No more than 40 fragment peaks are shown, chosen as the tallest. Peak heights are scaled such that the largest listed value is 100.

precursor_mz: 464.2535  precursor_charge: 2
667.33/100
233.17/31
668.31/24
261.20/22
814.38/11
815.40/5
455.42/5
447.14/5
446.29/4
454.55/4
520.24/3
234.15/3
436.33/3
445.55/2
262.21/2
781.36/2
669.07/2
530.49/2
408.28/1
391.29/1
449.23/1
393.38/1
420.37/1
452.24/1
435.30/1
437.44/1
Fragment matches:
a2	233.17
b2	261.20
precursor-H2O 2+	455.42
y4	520.24
y5	667.33
b5	668.31
b6	781.36
y6	814.38
y6 isotope	815.40
Likeliest peptide: IFFEMLK (0.99)
Modifications: none
Elemental formula: C46H70N8O10S
Monoisotopic mass: 926.4936 Da
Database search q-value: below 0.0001
Observed mass: 926.492 Da

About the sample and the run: This sample is of Magallana gigas origin. Recorded for this sample: material: gill mitochondria; extract: phosphoprotein-enriched mitochondrial proteins. Enzyme used for proteolysis: trypsin. MS2 resolution: low (0.5 m/z tolerance).